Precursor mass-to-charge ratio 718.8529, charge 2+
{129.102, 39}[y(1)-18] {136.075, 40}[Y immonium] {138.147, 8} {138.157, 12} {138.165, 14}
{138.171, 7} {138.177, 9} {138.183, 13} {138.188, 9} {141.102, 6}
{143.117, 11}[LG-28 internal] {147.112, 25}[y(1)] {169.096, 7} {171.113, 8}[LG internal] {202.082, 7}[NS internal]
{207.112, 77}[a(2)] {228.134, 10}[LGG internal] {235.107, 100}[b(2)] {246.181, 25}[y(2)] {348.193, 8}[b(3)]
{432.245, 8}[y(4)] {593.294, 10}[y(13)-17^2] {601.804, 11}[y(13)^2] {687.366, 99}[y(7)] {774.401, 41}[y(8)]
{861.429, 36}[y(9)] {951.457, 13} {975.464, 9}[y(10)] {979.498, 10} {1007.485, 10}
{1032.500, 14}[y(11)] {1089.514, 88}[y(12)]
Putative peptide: AYLGGNSSPSAADVK (0.99)
Mods: none; Molecular formula: C61H97N17O23; Precursor mass error: -2.1 ppm; Matched intensity: 85%; Measured neutral mass: 1435.691 Da; Stretches of unproven order: A1-Y2, P9-A11, A12-D13

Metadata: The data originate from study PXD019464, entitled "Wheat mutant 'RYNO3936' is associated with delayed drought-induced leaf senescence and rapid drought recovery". Organism(s): Triticum aestivum. Recorded for this sample: material: leaf. The sample was digested using trypsin. MS used: Orbitrap Fusion.